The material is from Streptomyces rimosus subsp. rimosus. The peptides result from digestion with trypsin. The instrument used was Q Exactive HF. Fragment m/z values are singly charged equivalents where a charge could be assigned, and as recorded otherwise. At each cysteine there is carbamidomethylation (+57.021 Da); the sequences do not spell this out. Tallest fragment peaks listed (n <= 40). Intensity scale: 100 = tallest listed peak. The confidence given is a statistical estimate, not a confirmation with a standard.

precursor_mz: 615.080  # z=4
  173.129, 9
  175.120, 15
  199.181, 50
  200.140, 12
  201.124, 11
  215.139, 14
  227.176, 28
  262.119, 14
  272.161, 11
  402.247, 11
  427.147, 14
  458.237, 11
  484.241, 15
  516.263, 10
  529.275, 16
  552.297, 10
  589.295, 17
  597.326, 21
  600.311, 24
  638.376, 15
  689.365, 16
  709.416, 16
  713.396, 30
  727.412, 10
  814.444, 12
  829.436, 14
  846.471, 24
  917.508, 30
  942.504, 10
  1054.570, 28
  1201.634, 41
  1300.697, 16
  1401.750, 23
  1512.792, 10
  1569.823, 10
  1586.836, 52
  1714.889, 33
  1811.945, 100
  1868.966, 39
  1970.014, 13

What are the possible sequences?
IIFNTGPGAGQTVFHAHAHVLGGR
Certainty: 99%

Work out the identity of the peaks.
y1 +R = 175.120 | y4 +LGG = 402.247 | y6 +HV = 638.376 | y7 +A = 709.416 | y8 +H = 846.471 | y9 +A = 917.508 | y10 +H = 1054.570 | y11 +F = 1201.634 | y12 +V = 1300.697 | y13 +T = 1401.750 | y15 +GQ = 1586.836 | y16++ +A = 829.436 | y17 +G = 1714.889 | y18 +P = 1811.945 | y19 +G = 1868.966 | y20 +T = 1970.014 | b2 +II = 227.176 | y14-NH3 = 1512.792 | a2 = 199.181 | int TV-CO = 173.129 | int TV = 201.124 | int FN = 262.119

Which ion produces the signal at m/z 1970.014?
The ion at m/z 1970.014 is y20, corresponding to the last 20 residues (TGPGAGQTVFHAHAHVLGGR), charge 1+.

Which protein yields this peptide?
HIT-like protein (SRIMR7_27430, A0ABY3ZBR8), residues 89 to 112.